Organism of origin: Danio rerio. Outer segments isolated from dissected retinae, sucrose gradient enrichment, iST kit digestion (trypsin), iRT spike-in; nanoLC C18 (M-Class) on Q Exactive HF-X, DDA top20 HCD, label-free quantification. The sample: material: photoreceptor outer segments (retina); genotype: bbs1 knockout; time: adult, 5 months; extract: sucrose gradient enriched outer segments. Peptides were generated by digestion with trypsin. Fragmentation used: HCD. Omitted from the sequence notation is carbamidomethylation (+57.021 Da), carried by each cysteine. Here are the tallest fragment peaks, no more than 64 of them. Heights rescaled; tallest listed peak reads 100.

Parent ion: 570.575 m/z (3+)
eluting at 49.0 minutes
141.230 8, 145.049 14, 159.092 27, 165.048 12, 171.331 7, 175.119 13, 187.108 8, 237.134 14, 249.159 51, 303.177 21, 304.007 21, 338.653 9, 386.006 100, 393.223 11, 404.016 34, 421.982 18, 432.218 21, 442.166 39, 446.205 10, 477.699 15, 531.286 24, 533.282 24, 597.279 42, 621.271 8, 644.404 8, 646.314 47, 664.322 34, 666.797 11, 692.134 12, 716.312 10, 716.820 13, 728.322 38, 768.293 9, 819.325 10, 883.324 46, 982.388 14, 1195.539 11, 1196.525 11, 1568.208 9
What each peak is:
| m/z | ion |
|---|---|
| 175.119 | y(1) |
| 393.223 | y(3) |
| 597.279 | y(5) |
| 728.322 | y(6) |
| 621.271 | b(5) |
| 768.293 | b(6) |
| 883.324 | b(7) |
| 442.166 | b(7)++ |
| 982.388 | b(8) |
| 533.282 | y(5)-CH4SO |
| 664.322 | y(6)-CH4SO |
| 819.325 | b(7)-CH4SO |
Top candidate: YGREDM(ox)DVMGM(ox)AFR
How sure: confident, 98%
Modified residues: oxidation on M6 and oxidation on M11; Chemical formula: C70H108N20O24S3; Intensity explained: 35%; Protein's organism: Danio rerio; Observed mass: 1708.703 Da